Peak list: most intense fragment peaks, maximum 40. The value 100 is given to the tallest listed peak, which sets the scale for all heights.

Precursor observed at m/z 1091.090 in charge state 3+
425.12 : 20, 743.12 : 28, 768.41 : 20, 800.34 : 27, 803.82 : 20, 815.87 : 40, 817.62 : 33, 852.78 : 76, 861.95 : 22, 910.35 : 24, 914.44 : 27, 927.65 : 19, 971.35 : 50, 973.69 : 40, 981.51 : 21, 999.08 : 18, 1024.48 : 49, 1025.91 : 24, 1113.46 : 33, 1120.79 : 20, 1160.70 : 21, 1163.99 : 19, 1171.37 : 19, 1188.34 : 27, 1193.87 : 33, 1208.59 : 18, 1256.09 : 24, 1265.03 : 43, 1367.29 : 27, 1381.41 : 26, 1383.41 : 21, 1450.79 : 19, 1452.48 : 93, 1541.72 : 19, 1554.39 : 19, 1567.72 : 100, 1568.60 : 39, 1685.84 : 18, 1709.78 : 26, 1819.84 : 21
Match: [-17.0265]-QPSM[+15.9949]GYGGGGGS[+79.9663]AATGFAADPGNAAAGGGGGFEDEF
Probability: 30%
Alternatives: [-17.0265]-QPSM[+15.9949]GYGGGGGSAAT[+79.9663]GFAADPGNAAAGGGGGFEDEF [20%]; [-17.0265]-QPS[+79.9663]M[+15.9949]GYGGGGGSAATGFAADPGNAAAGGGGGFEDEF [5%]
Neutral mass: 3270.248 Da
Peak assignments, assuming the first: 425.12 -> b(4)-H2O | 743.12 -> y(6) | 768.41 -> b(18)-H3PO4^2 | 800.34 -> y(7) | 803.82 -> b(19)-H3PO4^2 | 817.62 -> b(18)^2 | 852.78 -> b(19)^2 | 910.35 -> b(20)^2 or b(21)-H3PO4^2 | 914.44 -> y(9) | 971.35 -> y(10) | 1024.48 -> y(11)-H2O | 1113.46 -> y(12) | 1256.09 -> b(30)-H2O^2 | 1265.03 -> b(30)^2 | 1367.29 -> b(32)^2 | 1452.48 -> y(16) | 1567.72 -> y(17) | 1568.60 -> y(17) M+1 | 1709.78 -> y(19) | 1819.84 -> b(20)

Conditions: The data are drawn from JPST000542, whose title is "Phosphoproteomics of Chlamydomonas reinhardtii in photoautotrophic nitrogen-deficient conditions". Experimental condition: organism: Chlamydomonas reinhardtii; material: cells; genotype: tar1-1 mutant; medium: photoautotrophic, nitrogen-deficient, air with 5% CO2. The proteins had been digested by trypsin. MS instrument: LTQ Orbitrap. Fragments were measured at unit resolution, so match them within 0.5 m/z.